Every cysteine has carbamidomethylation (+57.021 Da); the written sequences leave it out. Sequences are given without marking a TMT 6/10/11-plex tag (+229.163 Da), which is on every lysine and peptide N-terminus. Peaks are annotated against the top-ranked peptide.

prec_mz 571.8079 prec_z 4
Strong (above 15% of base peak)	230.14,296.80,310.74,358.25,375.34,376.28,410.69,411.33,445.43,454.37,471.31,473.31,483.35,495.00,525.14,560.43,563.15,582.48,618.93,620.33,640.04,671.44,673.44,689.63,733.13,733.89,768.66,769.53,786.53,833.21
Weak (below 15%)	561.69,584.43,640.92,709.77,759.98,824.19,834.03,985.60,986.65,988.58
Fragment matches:
ion	m/z
b4++	310.74
y1-H2O	358.25
b5++	375.34
b6++	410.69
b7++	454.37
b3	483.35
b8-H2O++	495.00
y7++	525.14
b9++	561.69
y8++	582.48
b10++	618.93
b4	620.33
y9++	640.04
y4-NH3	673.44
y10++	689.63
y11++	733.13
y12++	768.66
y13++	833.21
b8-H2O	988.58
Leading candidate: VPGHEASVDDNPFGTRK (99%)
Mods: only the fixed ones
Chemical formula: C94[13C]8H160N26[15N]2O31
Error: +0.5 ppm
Explained intensity: 64%
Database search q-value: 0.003
Order not fixed by the main ion series: V1-G3, N11-K17

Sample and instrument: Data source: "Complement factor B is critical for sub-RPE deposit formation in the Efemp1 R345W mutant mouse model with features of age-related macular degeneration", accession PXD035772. Species sampled: Mus musculus. The proteins underwent trypsin digestion. Instrument = Orbitrap Fusion Lumos; fragmentation = CID. Fragment tolerance: 0.5 m/z.